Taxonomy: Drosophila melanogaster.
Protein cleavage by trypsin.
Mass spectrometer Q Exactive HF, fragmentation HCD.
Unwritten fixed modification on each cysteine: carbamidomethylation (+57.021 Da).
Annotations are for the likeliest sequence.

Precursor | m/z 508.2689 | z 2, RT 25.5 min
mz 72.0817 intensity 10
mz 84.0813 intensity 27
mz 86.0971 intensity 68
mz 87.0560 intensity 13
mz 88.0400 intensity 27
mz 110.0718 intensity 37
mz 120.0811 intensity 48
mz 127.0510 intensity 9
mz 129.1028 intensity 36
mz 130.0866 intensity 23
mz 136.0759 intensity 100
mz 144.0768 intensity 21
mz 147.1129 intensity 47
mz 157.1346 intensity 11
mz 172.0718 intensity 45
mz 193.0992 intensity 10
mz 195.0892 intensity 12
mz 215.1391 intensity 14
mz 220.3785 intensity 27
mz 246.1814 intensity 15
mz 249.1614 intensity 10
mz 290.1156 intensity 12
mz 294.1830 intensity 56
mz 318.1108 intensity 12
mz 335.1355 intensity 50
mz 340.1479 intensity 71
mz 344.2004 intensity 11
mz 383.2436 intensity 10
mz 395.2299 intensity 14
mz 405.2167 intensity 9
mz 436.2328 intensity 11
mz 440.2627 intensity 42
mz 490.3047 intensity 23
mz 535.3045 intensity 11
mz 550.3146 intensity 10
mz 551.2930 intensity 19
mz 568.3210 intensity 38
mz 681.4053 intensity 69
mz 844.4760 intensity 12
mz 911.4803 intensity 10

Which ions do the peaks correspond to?
72.0817 = immonium V, 84.0813 = immonium K-NH3, 86.0971 = immonium L/I, 87.0560 = a1, 110.0718 = immonium H, 129.1028 = y1-H2O, 130.0866 = y1-NH3, 136.0759 = immonium Y, 144.0768 = a2, 147.1129 = y1, 172.0718 = b2, 195.0892 = internal GH, 246.1814 = y2, 318.1108 = b3-NH3, 335.1355 = b3, 383.2436 = y3, 405.2167 = internal YLQ, 436.2328 = internal LQGH, 440.2627 = y4, 551.2930 = y5-NH3, 568.3210 = y5, 681.4053 = y6, 844.4760 = y7

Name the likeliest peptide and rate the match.
NGYLQGHVK
Reliability: 99%
Alternative assignments: -